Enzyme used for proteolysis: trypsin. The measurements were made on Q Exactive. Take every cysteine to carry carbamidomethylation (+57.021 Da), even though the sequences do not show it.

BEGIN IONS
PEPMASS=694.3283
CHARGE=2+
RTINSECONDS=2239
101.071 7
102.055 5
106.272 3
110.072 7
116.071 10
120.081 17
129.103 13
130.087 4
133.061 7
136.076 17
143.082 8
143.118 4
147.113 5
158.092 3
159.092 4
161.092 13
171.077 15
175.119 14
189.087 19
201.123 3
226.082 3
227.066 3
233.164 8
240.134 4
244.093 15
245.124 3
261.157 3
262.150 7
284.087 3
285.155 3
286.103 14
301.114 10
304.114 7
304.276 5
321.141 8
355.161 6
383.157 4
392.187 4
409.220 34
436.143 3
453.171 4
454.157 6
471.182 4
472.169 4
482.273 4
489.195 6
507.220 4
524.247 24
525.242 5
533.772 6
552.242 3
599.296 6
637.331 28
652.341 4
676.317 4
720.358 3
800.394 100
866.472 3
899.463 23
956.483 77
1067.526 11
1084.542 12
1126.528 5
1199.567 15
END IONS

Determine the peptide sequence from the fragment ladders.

From precursor m/z 694.3283 and charge 2+, the neutral mass comes to 1386.642 Da.

y ions read from the C-terminal end; the starting point is water plus a proton (19.018):
y1 175.119: +156.101 = R
y2 262.150: +87.031 = S
y3 409.220: +147.070 = F
y4 524.247: +115.027 = D
y5 637.331: +113.084 = L/I
y6 800.394: +163.063 = Y
y7 899.463: +99.069 = V
y8 956.483: +57.020 = G
y9 1084.542: +128.059 = Q
y10 1199.567: +115.025 = D
Difference between MH+ and the last y ion: 188.08 = possibly S + T (order not shown)

b ions in order from the N-terminus, measured from a proton (1.007):
b2 189.087: +188.080 = possibly G + M, or S + T (order not shown)
b3 304.114: +115.027 = D
b5 489.195: +185.081 = possibly A + N, or G + Q (order not shown)

What the steps support is <gap 188.080>DQGVYLDFSR; they leave the rest open. Leu and Ile weigh the same, so both are written L.

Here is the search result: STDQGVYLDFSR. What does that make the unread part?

ST weighs 188.080, for the gap of 188.080.
Total: 1386.642 Da calculated, 1386.642 Da from the precursor.

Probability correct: 0.99
Ions assigned:
m/z 800.394: y6
m/z 956.483: y8
m/z 409.220: y3
m/z 637.331: y5
m/z 524.247: y4
m/z 899.463: y7
m/z 189.087: b2
m/z 136.076: imm. Y
m/z 120.081: imm. F
m/z 244.093: internal DQ
m/z 1199.567: y10
m/z 171.077: b2-H2O
m/z 286.103: b3-H2O
m/z 175.119: y1
m/z 161.092: a2
m/z 1084.542: y9
m/z 1067.526: y9-NH3
m/z 301.114: internal DQG
m/z 304.114: b3
m/z 101.071: imm. Q
m/z 262.150: y2
m/z 533.772: y9-H2O 2+
m/z 489.195: b5
m/z 472.169: b5-NH3
m/z 471.182: b5-H2O
m/z 507.220: y4-NH3
m/z 245.124: y2-NH3
m/z 285.155: internal QGV
m/z 158.092: y1-NH3